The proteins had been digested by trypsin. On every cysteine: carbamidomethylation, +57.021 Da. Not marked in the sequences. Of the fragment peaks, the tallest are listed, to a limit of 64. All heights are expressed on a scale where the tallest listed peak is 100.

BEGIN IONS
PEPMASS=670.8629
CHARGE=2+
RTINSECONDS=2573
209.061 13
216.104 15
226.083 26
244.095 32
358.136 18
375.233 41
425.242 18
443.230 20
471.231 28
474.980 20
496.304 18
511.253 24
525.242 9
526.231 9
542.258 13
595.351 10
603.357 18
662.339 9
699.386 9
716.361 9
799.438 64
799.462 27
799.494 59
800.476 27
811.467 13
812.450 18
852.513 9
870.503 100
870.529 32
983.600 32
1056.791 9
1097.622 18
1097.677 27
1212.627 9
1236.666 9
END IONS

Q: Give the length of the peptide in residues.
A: Residues: 12.

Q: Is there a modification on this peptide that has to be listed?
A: No modification to report.

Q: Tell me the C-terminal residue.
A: Arginine [R].

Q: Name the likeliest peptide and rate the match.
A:
#1 NENIAPVIDVTR (secure, 99%)

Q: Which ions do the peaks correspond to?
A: b2-H2O 226.083, b2 244.095, b3 358.136, y3 375.233, internal PVID 425.242, b5 542.258, y5 603.357, precursor-NH3(2+) 662.339, y7 799.462, y8 870.503, y9 983.600, y10 1097.622